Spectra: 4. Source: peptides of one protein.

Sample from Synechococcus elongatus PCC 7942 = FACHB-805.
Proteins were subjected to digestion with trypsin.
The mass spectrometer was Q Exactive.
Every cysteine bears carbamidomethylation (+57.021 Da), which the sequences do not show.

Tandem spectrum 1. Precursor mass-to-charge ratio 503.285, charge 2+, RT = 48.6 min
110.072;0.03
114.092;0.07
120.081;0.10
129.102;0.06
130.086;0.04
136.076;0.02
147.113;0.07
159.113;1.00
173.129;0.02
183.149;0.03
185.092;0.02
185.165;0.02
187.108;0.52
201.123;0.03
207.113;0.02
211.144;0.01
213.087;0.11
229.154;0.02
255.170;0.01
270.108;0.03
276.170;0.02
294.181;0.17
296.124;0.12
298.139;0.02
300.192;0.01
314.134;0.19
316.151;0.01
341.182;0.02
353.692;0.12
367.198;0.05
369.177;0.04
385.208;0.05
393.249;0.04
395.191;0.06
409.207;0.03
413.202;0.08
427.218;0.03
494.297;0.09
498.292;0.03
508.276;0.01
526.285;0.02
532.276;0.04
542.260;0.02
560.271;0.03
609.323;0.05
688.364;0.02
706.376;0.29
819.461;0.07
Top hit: SVLPDTVFK
P(correct): 0.99
Could also be: nothing close
Identified fragments: imm. F at 120.081 | y1-H2O at 129.102 | y1-NH3 at 130.086 | y1 at 147.113 | a2 at 159.113 | TV-CO internal at 173.129 | LP-CO internal at 183.149 | PD-CO internal at 185.092 | b2 at 187.108 | TV internal at 201.123 | LP internal at 211.144 | PD internal at 213.087 | y2-H2O at 276.170 | y2 at 294.181 | PDT-H2O internal at 296.124 | DTV-H2O internal at 298.139 | b3 at 300.192 | PDT internal at 314.134 | DTV internal at 316.151 | y6^2 at 353.692 | y3 at 393.249 | PDTV internal at 413.202 | LPDT internal at 427.218 | y4 at 494.297 | PDTVF internal at 560.271 | y5 at 609.323 | y6-H2O at 688.364 | y6 at 706.376 | y7 at 819.461

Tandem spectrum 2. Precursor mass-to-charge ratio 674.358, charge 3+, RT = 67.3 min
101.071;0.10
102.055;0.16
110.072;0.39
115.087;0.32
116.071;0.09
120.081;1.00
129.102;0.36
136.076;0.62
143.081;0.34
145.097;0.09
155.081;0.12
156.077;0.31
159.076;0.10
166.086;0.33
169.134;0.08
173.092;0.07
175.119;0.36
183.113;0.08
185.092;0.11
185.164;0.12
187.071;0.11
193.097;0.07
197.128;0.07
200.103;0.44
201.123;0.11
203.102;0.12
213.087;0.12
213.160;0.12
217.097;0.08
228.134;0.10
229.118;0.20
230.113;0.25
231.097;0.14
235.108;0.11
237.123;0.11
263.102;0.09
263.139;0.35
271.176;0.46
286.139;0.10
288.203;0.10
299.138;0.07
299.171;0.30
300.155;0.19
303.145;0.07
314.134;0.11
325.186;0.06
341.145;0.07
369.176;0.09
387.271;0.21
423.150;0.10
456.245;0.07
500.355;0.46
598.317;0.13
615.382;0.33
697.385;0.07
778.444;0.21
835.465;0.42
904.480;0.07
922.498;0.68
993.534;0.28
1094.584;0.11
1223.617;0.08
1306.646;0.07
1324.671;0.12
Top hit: AAGVIDAVTETASGYDIVIR
P(correct): 0.99
Could also be: nothing close
Identified fragments: imm. E at 102.055 | a2 at 115.087 | imm. Y at 136.076 | b2 at 143.081 | TA-CO internal at 145.097 | TA-H2O internal at 155.081 | AS internal at 159.076 | TA internal at 173.092 | y1 at 175.119 | VT-H2O internal at 183.113 | VI-CO internal at 185.164 | DA internal at 187.071 | b3 at 200.103 | VT internal at 201.123 | TE-CO internal at 203.102 | TE-H2O internal at 213.087 | VI internal at 213.160 | AGV internal at 228.134 | ID internal at 229.118 | TE internal at 231.097 | y2-NH3 at 271.176 | DAV internal at 286.139 | y2 at 288.203 | b4 at 299.171 | IDA internal at 300.155 | y3 at 387.271 | SGYD internal at 423.150 | y4 at 500.355 | b7 at 598.317 | y5 at 615.382 | b8 at 697.385 | y6 at 778.444 | y7 at 835.465 | y8-H2O at 904.480 | y8 at 922.498 | y9 at 993.534 | y10 at 1094.584 | y11 at 1223.617 | y12 at 1324.671

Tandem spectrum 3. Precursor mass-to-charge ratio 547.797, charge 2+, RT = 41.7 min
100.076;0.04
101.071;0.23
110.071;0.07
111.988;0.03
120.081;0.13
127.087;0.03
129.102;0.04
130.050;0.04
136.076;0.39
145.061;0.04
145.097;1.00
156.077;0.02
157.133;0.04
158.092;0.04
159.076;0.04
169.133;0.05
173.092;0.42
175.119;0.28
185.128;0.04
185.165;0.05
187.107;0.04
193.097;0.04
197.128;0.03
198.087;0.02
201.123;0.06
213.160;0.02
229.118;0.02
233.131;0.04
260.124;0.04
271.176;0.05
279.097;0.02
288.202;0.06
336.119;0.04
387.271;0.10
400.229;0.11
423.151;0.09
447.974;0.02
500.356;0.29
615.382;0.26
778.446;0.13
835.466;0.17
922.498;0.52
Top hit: TASGYDIVIR
P(correct): 0.99
Could also be: nothing close
Identified fragments: imm. Y at 136.076 | SG internal at 145.061 | a2 at 145.097 | y1-NH3 at 158.092 | AS internal at 159.076 | b2 at 173.092 | y1 at 175.119 | IV-CO internal at 185.165 | DI-CO internal at 201.123 | IV internal at 213.160 | DI internal at 229.118 | b3 at 260.124 | y2-NH3 at 271.176 | YD internal at 279.097 | y2 at 288.202 | GYD internal at 336.119 | y3 at 387.271 | SGYD internal at 423.151 | y4 at 500.356 | y5 at 615.382 | y6 at 778.446 | y7 at 835.466 | y8 at 922.498

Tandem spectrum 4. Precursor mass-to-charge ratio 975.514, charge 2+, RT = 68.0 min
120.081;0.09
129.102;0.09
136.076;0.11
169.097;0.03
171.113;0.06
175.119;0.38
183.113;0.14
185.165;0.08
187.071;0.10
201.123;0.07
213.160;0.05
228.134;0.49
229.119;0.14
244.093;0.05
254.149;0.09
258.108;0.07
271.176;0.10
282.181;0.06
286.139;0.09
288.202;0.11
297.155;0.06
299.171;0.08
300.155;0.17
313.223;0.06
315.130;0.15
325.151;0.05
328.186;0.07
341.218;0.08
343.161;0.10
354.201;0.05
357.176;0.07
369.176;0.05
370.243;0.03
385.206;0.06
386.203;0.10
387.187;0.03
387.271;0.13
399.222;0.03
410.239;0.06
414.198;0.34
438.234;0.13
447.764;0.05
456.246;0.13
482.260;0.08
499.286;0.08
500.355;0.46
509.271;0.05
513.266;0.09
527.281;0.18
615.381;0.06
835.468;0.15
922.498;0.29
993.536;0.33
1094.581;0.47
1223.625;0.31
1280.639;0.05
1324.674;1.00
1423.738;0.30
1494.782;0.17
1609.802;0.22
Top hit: AGVIDAVTETASGYDIVIR
P(correct): 0.99
Could also be: nothing close
Identified fragments: imm. Y at 136.076 | AV internal at 171.113 | y1 at 175.119 | VT-H2O internal at 183.113 | VI-CO internal at 185.165 | DA internal at 187.071 | VT internal at 201.123 | VI internal at 213.160 | b3 at 228.134 | ID internal at 229.119 | y2-NH3 at 271.176 | DAV internal at 286.139 | y2 at 288.202 | IDA internal at 300.155 | a4 at 313.223 | VID internal at 328.186 | b4 at 341.218 | y3-NH3 at 370.243 | GVID internal at 385.206 | DAVT internal at 387.187 | y3 at 387.271 | VIDA internal at 399.222 | b5-H2O at 438.234 | b5 at 456.246 | a6 at 499.286 | y4 at 500.355 | b6-H2O at 509.271 | b6 at 527.281 | y5 at 615.381 | y7 at 835.468 | y8 at 922.498 | y9 at 993.536 | y10 at 1094.581 | y11 at 1223.625 | y12 at 1324.674 | y13 at 1423.738 | y14 at 1494.782 | y15 at 1609.802

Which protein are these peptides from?
Cytochrome f (petA, Q31NV8).

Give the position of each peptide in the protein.
SVLPDTVFK (79-87), AAGVIDAVTETASGYDIVIR (216-235), AGVIDAVTETASGYDIVIR (217-235), TASGYDIVIR (226-235).

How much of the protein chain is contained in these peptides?
Out of 324 residues, 29; that is 9%.